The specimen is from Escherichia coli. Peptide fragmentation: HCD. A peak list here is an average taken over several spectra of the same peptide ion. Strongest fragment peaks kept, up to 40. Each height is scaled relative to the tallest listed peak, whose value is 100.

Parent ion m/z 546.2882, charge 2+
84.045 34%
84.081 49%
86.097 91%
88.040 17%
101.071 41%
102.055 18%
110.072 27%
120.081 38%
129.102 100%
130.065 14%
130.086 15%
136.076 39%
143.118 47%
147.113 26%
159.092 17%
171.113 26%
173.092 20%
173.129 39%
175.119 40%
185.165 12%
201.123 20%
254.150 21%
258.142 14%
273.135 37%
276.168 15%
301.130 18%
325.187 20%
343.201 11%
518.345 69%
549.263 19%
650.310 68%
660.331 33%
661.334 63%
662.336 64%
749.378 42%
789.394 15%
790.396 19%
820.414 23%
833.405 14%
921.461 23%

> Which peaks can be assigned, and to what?
175.12 [y1], 549.26 [y5], 650.31 [y6], 749.38 [y7], 820.41 [y8], 921.46 [y9], 171.11 [b2], 343.20 [b4], 254.15 [b3-H2O], 325.19 [b4-H2O], 143.12 [a2], 84.05 [immonium E-H2O], 86.10 [immonium L/I], 102.06 [immonium E]

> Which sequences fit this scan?
GITAVTTESGR
Est. probability: 99%

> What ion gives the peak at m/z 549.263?
The identity of the m/z 549.263 peak is y5: the last 5 residues (TESGR), charge 1+.